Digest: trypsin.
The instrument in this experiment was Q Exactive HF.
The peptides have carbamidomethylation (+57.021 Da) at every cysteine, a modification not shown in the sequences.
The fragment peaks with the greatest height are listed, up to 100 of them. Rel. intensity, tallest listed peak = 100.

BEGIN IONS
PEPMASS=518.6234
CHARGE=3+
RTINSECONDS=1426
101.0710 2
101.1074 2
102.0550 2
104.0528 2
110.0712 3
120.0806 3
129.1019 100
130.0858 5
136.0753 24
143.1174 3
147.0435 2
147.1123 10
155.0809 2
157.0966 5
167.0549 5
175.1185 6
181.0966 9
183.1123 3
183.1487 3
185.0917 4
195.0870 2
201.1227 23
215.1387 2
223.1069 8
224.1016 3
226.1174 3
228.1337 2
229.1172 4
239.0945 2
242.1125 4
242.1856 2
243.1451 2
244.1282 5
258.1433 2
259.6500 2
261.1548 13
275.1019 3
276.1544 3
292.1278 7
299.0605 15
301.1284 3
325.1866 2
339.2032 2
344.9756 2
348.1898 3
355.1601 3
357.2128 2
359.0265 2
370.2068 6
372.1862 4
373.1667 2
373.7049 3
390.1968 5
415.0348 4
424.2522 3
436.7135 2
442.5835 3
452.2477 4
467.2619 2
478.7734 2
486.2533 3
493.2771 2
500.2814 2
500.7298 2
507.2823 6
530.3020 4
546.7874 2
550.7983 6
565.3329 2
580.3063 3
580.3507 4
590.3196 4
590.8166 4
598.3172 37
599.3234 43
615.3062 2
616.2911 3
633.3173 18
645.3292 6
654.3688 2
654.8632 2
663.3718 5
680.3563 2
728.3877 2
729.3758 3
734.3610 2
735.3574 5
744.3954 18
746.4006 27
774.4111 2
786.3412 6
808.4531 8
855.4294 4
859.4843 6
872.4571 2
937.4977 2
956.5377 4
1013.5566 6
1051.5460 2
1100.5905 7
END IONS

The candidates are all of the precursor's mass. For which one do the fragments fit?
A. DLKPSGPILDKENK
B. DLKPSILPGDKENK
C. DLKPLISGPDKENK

A
Matched b and y ions: 21 for A, 13 for B and 11 for C.

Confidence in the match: confident, 99%
Fragment assignments: 101.1074 [immonium K]; 102.0550 [immonium E]; 129.1019 [y1-H2O+]; 130.0858 [y1-NH3+]; 147.1123 [y1+]; 155.0809 [internal-GP]; 157.0966 [internal-PS-CO]; 185.0917 [internal-PS]; 201.1227 [a2+]; 224.1016 [internal-PSG-H2O]; 229.1172 [b2+]; 242.1125 [internal-PSG]; 242.1856 [internal-LK]; 243.1451 [y2-H2O+]; 244.1282 [y2-NH3+]; 258.1433 [internal-KE]; 259.6500 [y4++]; 261.1548 [y2+]; 339.2032 [b3-H2O+]; 348.1898 [b7++]; 357.2128 [b3+]; 370.2068 [internal-KPSG]; 372.1862 [y3-H2O+]; 373.1667 [y3-NH3+]; 373.7049 [y6++]; 390.1968 [y3+]; 442.5835 [y12+++]; 452.2477 [internal-PSGPI]; 478.7734 [y8++]; 486.2533 [internal-LDKE]; 500.2814 [y4-H2O+]; 507.2823 [y9++]; 550.7983 [y10++]; 565.3329 [internal-PSGPIL]; 580.3063 [b6-H2O+]; 590.3196 [y11-H2O++]; 590.8166 [y11-NH3++]; 598.3172 [b6+]; 599.3234 [y11++]; 615.3062 [y5-H2O+]; 616.2911 [y5-NH3+]; 633.3173 [y5+]; 654.3688 [y12-H2O++]; 654.8632 [y12-NH3++]; 663.3718 [y12++]; 728.3877 [y6-H2O+]; 729.3758 [y6-NH3+]; 746.4006 [y6+]; 808.4531 [b8+]; 859.4843 [y7+]; 956.5377 [y8+]; 1013.5566 [y9+]; 1100.5905 [y10+]
Likely interfering peptide: YQVDNLQR [z=2] - 175.1185 [y1+]; 292.1278 [b2+]; 530.3020 [y4+]; 645.3292 [y5+]; 744.3954 [y6+]; 872.4571 [y7+]